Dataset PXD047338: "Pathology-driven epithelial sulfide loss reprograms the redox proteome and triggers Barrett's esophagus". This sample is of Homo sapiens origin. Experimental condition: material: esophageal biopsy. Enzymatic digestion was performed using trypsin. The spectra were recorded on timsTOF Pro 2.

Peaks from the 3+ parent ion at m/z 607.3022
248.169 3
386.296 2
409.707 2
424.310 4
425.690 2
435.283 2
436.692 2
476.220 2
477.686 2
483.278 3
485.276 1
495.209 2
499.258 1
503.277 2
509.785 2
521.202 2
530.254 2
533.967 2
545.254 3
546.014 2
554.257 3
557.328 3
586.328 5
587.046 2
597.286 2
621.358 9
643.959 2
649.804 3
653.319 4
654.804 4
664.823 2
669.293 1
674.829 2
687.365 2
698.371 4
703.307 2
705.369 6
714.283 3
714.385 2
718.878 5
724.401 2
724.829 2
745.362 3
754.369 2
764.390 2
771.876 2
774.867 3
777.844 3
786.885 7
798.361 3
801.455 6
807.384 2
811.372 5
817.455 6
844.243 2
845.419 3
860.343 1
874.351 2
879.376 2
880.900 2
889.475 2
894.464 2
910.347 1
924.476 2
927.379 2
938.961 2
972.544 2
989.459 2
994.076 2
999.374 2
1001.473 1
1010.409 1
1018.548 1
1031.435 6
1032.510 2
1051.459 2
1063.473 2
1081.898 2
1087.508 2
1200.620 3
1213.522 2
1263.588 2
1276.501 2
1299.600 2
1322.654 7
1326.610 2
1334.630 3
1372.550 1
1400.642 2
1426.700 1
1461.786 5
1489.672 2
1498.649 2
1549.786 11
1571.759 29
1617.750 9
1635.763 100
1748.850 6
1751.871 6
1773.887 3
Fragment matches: 586.328: y(4), 687.365: y(5), 774.867: y(12)^2, 1200.620: y(9), 1571.759: y(13)-64, 1617.750: y(13)-18, 1635.763: y(13), 1748.850: y(14)
Peptide: AISSNM[+15.9949]REDITYLYK, high
Formula: C79H126N20O27S | Calculated mass: 1818.8822 Da | Precursor error: +1.4 ppm | Bonds covered: 6 of 14 | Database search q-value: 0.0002 | Protein's organism: Homo sapiens | Measured neutral mass: 1818.885 Da